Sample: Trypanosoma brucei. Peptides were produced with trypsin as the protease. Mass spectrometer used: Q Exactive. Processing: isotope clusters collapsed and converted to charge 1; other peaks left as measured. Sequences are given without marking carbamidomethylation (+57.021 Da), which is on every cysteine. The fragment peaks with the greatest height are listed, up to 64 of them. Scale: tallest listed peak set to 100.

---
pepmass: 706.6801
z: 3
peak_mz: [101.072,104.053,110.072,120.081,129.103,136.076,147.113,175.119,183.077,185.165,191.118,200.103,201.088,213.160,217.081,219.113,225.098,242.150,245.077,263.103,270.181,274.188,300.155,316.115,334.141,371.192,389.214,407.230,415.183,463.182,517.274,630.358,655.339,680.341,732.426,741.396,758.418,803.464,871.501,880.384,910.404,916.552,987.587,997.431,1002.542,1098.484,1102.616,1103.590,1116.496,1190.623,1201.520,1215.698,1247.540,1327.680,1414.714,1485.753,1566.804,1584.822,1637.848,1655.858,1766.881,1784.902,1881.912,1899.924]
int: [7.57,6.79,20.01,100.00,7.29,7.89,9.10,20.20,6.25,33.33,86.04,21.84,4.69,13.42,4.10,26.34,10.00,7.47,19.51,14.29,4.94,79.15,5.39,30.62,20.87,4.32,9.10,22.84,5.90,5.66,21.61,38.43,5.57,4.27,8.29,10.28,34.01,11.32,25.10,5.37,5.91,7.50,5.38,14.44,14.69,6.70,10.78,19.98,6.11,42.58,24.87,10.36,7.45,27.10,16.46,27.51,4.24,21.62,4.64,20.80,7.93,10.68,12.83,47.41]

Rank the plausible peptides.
{"AFDEAVASHSTMLQLQDVR": "very high, 99%"}

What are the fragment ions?
Q immonium (101.072); M immonium (104.053); H immonium (110.072); F immonium (120.081); y1 (175.119); int. EA-H2O (183.077); a2 (191.118); int. EA (201.088); int. DE-CO (217.081); b2 (219.113); int. SH (225.098); int. LQ (242.150); int. DE (245.077); int. FD (263.103); y2 (274.188); int. EAV (300.155); int. DEA (316.115); b3 (334.141); int. EAVA (371.192); y3 (389.214); int. DEAV (415.183); b4 (463.182); y4 (517.274); y5 (630.358); y11-H2O++ (655.339); y6-NH3 (741.396); y6 (758.418); y7 (871.501); b9-H2O (910.404); b10-H2O (997.431); y8 (1002.542); b11-H2O (1098.484); y9 (1103.590); b11 (1116.496); y10 (1190.623); b12 (1247.540); y11 (1327.680); y12 (1414.714); y13 (1485.753); y14-H2O (1566.804); y14 (1584.822); y15-H2O (1637.848); y15 (1655.858); y16-H2O (1766.881); y16 (1784.902); y17-H2O (1881.912); y17 (1899.924)

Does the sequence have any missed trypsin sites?
Zero missed sites.